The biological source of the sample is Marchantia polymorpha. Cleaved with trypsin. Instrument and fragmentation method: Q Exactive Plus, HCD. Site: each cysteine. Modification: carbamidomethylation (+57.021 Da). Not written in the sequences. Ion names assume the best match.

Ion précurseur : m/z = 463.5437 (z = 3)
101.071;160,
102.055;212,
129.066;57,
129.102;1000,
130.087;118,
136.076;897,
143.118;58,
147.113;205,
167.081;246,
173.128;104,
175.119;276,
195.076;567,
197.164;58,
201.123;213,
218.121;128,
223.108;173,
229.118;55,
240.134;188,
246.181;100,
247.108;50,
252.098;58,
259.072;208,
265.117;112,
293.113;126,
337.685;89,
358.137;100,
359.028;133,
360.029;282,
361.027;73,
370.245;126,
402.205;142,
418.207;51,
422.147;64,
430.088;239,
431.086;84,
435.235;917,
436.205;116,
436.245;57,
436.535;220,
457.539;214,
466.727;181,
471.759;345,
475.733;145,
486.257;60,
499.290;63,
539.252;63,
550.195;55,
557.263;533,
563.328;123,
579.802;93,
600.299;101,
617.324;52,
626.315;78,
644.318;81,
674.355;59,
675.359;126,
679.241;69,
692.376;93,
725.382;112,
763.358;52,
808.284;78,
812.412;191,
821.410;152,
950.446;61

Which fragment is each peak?
y1: 175.119
y3: 435.235
y3 2+: 218.121
y4: 563.328
y5: 692.376
y6: 821.410
y7: 950.446
y7 2+: 475.733
y8 2+: 557.263
y3-NH3: 418.207
y5-H2O: 674.355
y5-H2O 2+: 337.685
y6-H2O 2+: 402.205
y7-H2O 2+: 466.727
b2-NH3: 259.072
b4-H2O: 550.195
b5-H2O: 679.241
b6-H2O: 808.284
a1: 101.071
precursor-H2O 3+: 457.539
int YE-CO: 265.117
int YE: 293.113
imm E: 102.055
imm Y: 136.076

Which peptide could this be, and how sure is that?
QM[Oxidation]YEEEKPYR
Probability: 99%
Other candidates: none found

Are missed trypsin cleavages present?
The peptide contains none.

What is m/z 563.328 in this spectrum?
mz=563.328; ion=y4; description=the last 4 residues (KPYR), charge 1+